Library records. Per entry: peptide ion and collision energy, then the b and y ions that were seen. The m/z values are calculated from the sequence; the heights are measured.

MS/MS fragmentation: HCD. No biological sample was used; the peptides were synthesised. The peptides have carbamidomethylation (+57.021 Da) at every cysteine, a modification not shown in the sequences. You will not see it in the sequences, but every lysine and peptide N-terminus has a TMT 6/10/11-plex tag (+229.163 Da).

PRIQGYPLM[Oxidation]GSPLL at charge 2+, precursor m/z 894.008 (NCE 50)
132.102 (10.4) (y1)
245.186 (79.2) (y2)
327.223 (4.2) (b1)
342.239 (20.8) (y3)
483.324 (72.9) (b2)
521.306 (100.0) (b7²⁺)
577.848 (27.1) (b8²⁺)
596.408 (45.8) (b3)
724.467 (20.8) (b4)
781.488 (93.8) (b5)
944.552 (95.8) (b6)
1041.604 (6.2) (b7)
1154.688 (6.2) (b8)

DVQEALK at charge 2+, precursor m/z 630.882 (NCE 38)
345.197 (100.0) (b1)
376.276 (24.0) (y1)
444.266 (9.0) (b2)
489.360 (11.0) (y2)
560.397 (14.0) (y3)
572.324 (6.0) (b3)
689.440 (7.0) (y4)
701.367 (9.0) (b4)
772.404 (8.0) (b5)
817.498 (9.0) (y5)
885.488 (5.0) (b6)
916.567 (38.0) (y6)

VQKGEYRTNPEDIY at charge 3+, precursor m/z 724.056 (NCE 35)
182.081 (93.8) (y1)
295.165 (25.0) (y2)
329.239 (81.3) (b1)
407.781 (25.0) (b3²⁺)
436.292 (12.5) (b4²⁺)
457.297 (25.0) (b2)
500.813 (100.0) (b5²⁺)
582.345 (25.0) (b6²⁺)
636.288 (12.5) (y5)
660.395 (12.5) (b7²⁺)
767.941 (25.0) (b9²⁺)
880.988 (12.5) (b11²⁺)
921.465 (12.5) (y13²⁺)
938.502 (93.8) (b12²⁺)
1170.543 (12.5) (y9)

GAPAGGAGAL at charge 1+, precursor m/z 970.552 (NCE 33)
260.160 (1.0) (y3)
287.192 (22.0) (b1)
358.229 (100.0) (b2)
388.219 (1.0) (y5)
445.241 (5.0) (y6)
455.282 (10.0) (b3)
516.278 (2.0) (y7)
526.319 (35.0) (b4)
583.340 (23.0) (b5)
613.330 (50.0) (y8)
640.362 (31.0) (b6)
684.367 (9.0) (y9)
711.399 (35.0) (b7)
768.420 (29.0) (b8)
839.457 (36.0) (b9)

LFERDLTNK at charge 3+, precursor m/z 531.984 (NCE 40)
343.254 (37.0) (b1)
376.276 (44.0) (y1)
388.237 (13.0) (b4²⁺)
445.750 (36.0) (b5²⁺)
488.293 (19.0) (y6²⁺)
490.323 (100.0) (b2)
502.292 (3.0) (b6²⁺)
552.816 (8.0) (b7²⁺)
591.366 (69.0) (y3)
609.838 (9.0) (b8²⁺)
619.365 (55.0) (b3)
626.348 (21.0) (y8²⁺)
704.450 (27.0) (y4)
775.466 (3.0) (b4)
819.477 (23.0) (y5)
890.493 (6.0) (b5)
1104.621 (3.0) (y7)
1218.668 (3.0) (b8)

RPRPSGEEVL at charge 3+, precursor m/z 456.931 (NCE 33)
132.102 (15.0) (y1)
231.170 (2.0) (y2)
386.271 (1.0) (b1)
505.291 (13.0) (b7²⁺)
569.812 (100.0) (b8²⁺)
619.346 (16.0) (b9²⁺)

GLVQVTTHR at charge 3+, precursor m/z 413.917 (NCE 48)
156.593 (2.0) (y2²⁺)
175.119 (35.0) (y1)
207.116 (1.0) (y3²⁺)
287.192 (74.0) (b1)
312.178 (9.0) (y2)
400.276 (100.0) (b2)
413.226 (9.0) (y3)
499.344 (27.0) (b3)
514.273 (12.0) (y4)
613.342 (3.0) (y5)
627.403 (5.0) (b4)

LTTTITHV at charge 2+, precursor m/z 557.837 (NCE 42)
255.145 (93.0) (y2)
343.254 (40.0) (b1)
356.193 (15.0) (y3)
444.302 (27.0) (b2)
499.298 (1.0) (b7²⁺)
545.350 (41.0) (b3)
646.397 (100.0) (b4)
759.481 (32.0) (b5)
860.529 (17.0) (b6)

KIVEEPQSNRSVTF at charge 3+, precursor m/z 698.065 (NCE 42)
166.086 (26.0) (y1)
267.134 (21.0) (y2)
294.218 (100.0) (b1²⁺)
350.760 (86.0) (b2²⁺)
400.294 (71.0) (b3²⁺)
464.815 (99.0) (b4²⁺)
529.337 (82.0) (b5²⁺)
577.863 (23.0) (b6²⁺)
587.428 (35.0) (b1)
609.336 (8.0) (y5)
641.892 (22.0) (b7²⁺)
685.408 (5.0) (b8²⁺)
700.512 (14.0) (b2)
723.378 (5.0) (y6)
799.581 (11.0) (b3)
810.410 (18.0) (y7)
928.623 (16.0) (b4)
938.469 (10.0) (y8)
1035.522 (54.0) (y9)
1057.666 (10.0) (b5)
1164.564 (11.0) (y10)
1282.777 (2.0) (b7)
1293.607 (10.0) (y11)
1392.675 (6.0) (y12)
1505.759 (4.0) (y13)

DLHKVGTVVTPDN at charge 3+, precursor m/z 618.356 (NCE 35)
133.061 (22.0) (y1)
248.088 (22.0) (y2)
298.174 (8.0) (b3²⁺)
345.140 (94.0) (y3)
345.197 (35.0) (b1)
446.188 (15.0) (y4)
458.281 (13.0) (b2)
476.803 (39.0) (b4²⁺)
526.337 (26.0) (b5²⁺)
554.848 (30.0) (b6²⁺)
595.340 (8.0) (b3)
605.371 (97.0) (b7²⁺)
654.906 (100.0) (b8²⁺)
704.440 (60.0) (b9²⁺)
754.964 (20.0) (b10²⁺)
861.004 (4.0) (b12²⁺)

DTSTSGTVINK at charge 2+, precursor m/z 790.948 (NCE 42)
345.197 (80.0) (b1)
376.276 (100.0) (y1)
446.245 (31.0) (b2)
490.319 (59.0) (y2)
533.277 (24.0) (b3)
603.403 (42.0) (y3)
634.325 (22.0) (b4)
702.471 (10.0) (y4)
721.357 (15.0) (b5)
778.378 (14.0) (b6)
879.426 (47.0) (b7)
978.494 (24.0) (b8)
1091.578 (8.0) (b9)

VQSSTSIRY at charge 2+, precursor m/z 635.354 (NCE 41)
182.081 (10.0) (y1)
329.239 (82.0) (b1)
338.182 (16.0) (y2)
451.266 (12.0) (y3)
457.297 (59.0) (b2)
538.298 (13.0) (y4)
544.329 (48.0) (b3)
544.817 (32.0) (b8²⁺)
631.361 (52.0) (b4)
639.346 (13.0) (y5)
726.378 (16.0) (y6)
732.409 (60.0) (b5)
813.410 (29.0) (y7)
819.441 (100.0) (b6)
932.525 (27.0) (b7)
941.469 (64.0) (y8)